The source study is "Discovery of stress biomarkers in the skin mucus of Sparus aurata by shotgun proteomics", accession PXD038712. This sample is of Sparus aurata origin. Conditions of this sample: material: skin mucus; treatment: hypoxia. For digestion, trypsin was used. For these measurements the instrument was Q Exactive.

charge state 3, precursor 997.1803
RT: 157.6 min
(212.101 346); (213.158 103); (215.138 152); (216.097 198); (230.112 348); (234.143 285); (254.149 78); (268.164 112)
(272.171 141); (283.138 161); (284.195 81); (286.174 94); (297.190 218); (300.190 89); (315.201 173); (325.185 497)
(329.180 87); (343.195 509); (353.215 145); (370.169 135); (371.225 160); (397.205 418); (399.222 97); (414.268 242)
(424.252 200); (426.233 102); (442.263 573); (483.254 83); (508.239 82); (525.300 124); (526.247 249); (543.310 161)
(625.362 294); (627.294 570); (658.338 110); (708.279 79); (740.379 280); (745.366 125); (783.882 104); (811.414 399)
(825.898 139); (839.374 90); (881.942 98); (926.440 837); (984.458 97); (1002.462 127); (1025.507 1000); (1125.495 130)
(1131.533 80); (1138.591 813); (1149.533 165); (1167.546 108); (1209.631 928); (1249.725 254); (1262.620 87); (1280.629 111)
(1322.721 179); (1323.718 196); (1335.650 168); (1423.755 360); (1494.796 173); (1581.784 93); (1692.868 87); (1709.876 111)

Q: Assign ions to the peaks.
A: {"234.143": "y2", "397.205": "y3", "526.247": "y4", "627.294": "y5", "740.379": "y6", "811.414": "y7", "926.440": "y8", "1025.507": "y9", "1138.591": "y10", "1209.631": "y11", "1322.721": "y12", "1423.755": "y13", "1494.796": "y14", "1709.876": "y16", "230.112": "b3", "343.195": "b4", "442.263": "b5", "543.310": "b6", "658.338": "b7", "745.366": "b8", "1167.546": "b12", "1280.629": "b13", "508.239": "y4-H2O", "1692.868": "y16-NH3", "212.101": "b3-H2O", "325.185": "b4-H2O", "424.252": "b5-H2O", "525.300": "b6-H2O", "1002.462": "b11-H2O", "1149.533": "b12-H2O", "1262.620": "b13-H2O", "315.201": "a4", "414.268": "a5", "213.158": "internal LV", "215.138": "internal TL", "216.097": "internal SQ", "268.164": "internal ATL-H2O", "284.195": "internal ALV", "286.174": "internal ATL", "300.190": "internal SLV", "329.180": "internal LSQ", "371.225": "internal ASLV", "399.222": "internal ALVD", "1323.718": "y12 isotope"}

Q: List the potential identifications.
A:
1) AASLVTDSSSTFLSQATLALVDAITEYSK (99%)

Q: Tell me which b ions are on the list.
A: b3, b4, b5, b6, b7, b8, b12 and b13.

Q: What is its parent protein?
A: Direct IAP-binding protein with low pI (LOC115566482, A0A671YJA3), residues 79 to 107.

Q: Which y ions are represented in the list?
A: y2, y3, y4, y5, y6, y7, y8, y9, y10, y11, y12, y13, y14 and y16.